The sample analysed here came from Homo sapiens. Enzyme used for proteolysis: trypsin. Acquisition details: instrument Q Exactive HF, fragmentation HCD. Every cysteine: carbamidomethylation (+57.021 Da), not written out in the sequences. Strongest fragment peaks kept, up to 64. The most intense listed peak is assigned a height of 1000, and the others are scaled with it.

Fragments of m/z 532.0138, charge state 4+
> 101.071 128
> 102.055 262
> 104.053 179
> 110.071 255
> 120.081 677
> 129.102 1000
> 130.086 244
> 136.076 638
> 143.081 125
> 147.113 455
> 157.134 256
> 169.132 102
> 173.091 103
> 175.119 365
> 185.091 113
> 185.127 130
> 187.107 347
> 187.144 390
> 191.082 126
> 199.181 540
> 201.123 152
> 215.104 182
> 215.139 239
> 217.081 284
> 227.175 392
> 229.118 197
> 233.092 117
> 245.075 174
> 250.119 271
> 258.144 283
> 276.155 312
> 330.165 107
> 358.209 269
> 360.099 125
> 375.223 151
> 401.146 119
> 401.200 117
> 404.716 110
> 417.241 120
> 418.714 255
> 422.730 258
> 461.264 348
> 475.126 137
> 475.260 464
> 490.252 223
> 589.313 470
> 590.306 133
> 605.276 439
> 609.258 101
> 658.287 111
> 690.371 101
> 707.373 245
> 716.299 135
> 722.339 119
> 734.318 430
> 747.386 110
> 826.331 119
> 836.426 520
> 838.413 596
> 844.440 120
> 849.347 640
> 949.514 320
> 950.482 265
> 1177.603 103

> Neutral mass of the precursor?
Neutral mass = 4 × (m/z − 1.00728) = 2124.026 Da.

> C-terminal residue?
It is lysine (K).

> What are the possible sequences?
  VKLDHDGAILDVDEDDVEK 99%

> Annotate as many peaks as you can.
129.102: y1-H2O
849.347: y7
836.426: b8
589.313: b11(2+)
475.260: b9(2+)
147.113: y1
605.276: y5
734.318: y6
949.514: b9
276.155: y2
258.144: y2-H2O
102.055: E immonium
418.714: b8(2+)
110.071: H immonium
130.086: y1-NH3
490.252: y4
375.223: y3
475.126: int DEDD

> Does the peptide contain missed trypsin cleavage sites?
Yes; the enzyme missed 1, after K2.

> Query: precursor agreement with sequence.
The error is +1.8 ppm relative to the theoretical m/z of 532.0128.

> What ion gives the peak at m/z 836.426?
m/z 836.426 corresponds to b8, i.e. the first 8 residues (VKLDHDGA), charge 1+.